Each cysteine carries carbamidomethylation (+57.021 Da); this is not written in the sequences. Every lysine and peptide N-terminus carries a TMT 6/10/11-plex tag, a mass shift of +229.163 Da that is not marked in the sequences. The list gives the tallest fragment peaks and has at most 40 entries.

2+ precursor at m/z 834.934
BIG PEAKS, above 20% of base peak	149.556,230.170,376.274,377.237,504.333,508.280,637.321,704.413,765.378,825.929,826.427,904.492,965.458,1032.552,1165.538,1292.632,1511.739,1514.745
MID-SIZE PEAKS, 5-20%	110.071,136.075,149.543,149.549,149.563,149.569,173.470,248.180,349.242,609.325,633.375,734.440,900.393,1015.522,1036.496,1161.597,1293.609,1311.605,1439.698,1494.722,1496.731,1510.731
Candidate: FMEQAEAEQK (confidence 0.99)
Modified residues: only the fixed ones
Elemental formula: C67[13C]8H119N15[15N]2O23S
Theoretical neutral mass: 1667.8595 Da
Source protein: ATP synthase subunit K, mitochondrial (CTHT_0036790, G0S7L8)
Location: 59-68
Observed mass: 1667.853 Da
Residues the ladder does not order: A5-E6
Annotation:
- 230.170: whole tag
- 349.242: a1
- 376.274: y1
- 377.237: b1
- 504.333: y2
- 508.280: b2
- 609.325: a3
- 633.375: y3
- 637.321: b3
- 704.413: y4
- 765.378: b4
- 825.929: precursor-H2O^2+
- 826.427: precursor-NH3^2+
- 904.492: y6
- 965.458: b6
- 1015.522: y7-NH3
- 1032.552: y7
- 1036.496: b7
- 1161.597: y8
- 1165.538: b8
- 1292.632: y9

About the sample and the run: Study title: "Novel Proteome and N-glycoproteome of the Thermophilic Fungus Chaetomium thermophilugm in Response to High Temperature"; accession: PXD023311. The biological source of the sample is Thermochaetoides thermophila. Recorded for this sample: strain: CGMCC 3.17990; material: mycelium; medium: CCM medium; time: 3 days growth; temperature: 30, 50 and 55 °C mixed in one TMT set; fraction: 6. Proteolysis was carried out with trypsin. The spectra come from Q Exactive Plus, and fragmentation was by HCD.